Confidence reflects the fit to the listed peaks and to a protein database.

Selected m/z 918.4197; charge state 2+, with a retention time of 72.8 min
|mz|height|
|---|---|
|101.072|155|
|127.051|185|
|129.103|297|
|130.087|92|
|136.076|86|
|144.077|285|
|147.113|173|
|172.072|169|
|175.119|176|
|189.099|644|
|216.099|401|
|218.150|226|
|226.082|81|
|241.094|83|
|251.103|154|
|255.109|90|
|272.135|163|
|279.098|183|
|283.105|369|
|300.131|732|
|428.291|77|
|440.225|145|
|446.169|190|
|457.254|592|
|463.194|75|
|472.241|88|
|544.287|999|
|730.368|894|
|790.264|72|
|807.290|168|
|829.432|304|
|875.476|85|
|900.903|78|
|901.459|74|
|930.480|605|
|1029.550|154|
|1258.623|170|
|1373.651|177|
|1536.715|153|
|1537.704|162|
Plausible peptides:
#1 [Carbamidomethyl]-NQYDNDVTVWSPQGR (prob. 0.80)
Peak annotations:
y1	175.119
y4	457.254
y5	544.287
y6	730.368
y7	829.432
y8	930.480
y9	1029.550
y11	1258.623
y12	1373.651
y13	1536.715
b1	172.072
b2	300.131
b3	463.194
b6	807.290
y4-NH3	440.225
b2-NH3	283.105
b3-NH3	446.169
b6-NH3	790.264
a1	144.077
a2	272.135
internal-YD-CO	251.103
internal-YD	279.098
imm(Q)	101.072
imm(Y)	136.076

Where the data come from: The sample was taken from Homo sapiens. Experimental condition: material: brain tumor tissue; clinical group: meningioma. Digestion: trypsin. How were the spectra acquired? On Q Exactive, using HCD.